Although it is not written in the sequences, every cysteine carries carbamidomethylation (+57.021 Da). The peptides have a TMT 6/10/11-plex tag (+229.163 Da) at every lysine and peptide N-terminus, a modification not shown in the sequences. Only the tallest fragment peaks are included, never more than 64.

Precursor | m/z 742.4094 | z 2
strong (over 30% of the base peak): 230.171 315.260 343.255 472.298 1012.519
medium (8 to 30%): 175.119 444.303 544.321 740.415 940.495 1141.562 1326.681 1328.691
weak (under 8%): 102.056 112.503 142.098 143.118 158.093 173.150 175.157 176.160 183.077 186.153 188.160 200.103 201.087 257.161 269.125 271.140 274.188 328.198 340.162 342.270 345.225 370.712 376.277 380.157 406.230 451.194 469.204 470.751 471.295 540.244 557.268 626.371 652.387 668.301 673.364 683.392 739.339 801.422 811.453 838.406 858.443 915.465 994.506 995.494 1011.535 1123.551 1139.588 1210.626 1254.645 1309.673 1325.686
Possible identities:
- LEPGGGAEAQAVR (confidence 0.99)
PTMs: only the fixed ones
Calculated mass: 1482.7993 Da
Precursor mass error: +3.3 ppm
Explained intensity: 81%
Bond coverage: 12 of 12
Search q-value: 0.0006
Source protein: Filamin-C (Flnc, Q8VHX6)
Residues: 1016-1028
Species: Mus musculus
Measured neutral mass: 1482.804 Da
Residues whose order the peaks leave open: none
Peak annotations: 102.056 imm E | 158.093 y1-NH3 | 175.119 y1 | 183.077 internal AE-H2O | 200.103 internal AQ | 201.087 internal AE | 230.171 cleaved tag | 257.161 y2-NH3 | 269.125 internal PGGG | 271.140 internal AQA | 274.188 y2 | 315.260 a1 | 328.198 y3-NH3 | 340.162 internal PGGGA | 343.255 b1 | 345.225 y3 | 444.303 a2 | 469.204 internal PGGGAE | 472.298 b2 | 544.321 y5 | 626.371 b4 | 673.364 y6 | 683.392 b5 | 740.415 b6 | 801.422 y8 | 811.453 b7 | 858.443 y9 | 915.465 y10 | 940.495 b8 | 994.506 y11-H2O | 995.494 y11-NH3 | 1011.535 b9 | 1012.519 y11 | 1123.551 y12-H2O | 1139.588 b10 | 1141.562 y12 | 1210.626 b11

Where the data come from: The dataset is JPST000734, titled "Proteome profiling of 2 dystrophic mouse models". Sample organism: Mus musculus. Sample details: strain: C57BL/6 background; material: tibialis anterior muscle; health: mixed: healthy and Duchenne muscular dystrophy models; time: 16 weeks of age; multiplexed genotypes: wild type, mdx, mdx52 (3 mice each); fraction: IEF fraction 46. Proteolysis: trypsin. Peptides were fragmented with HCD and the spectra were recorded on Q Exactive.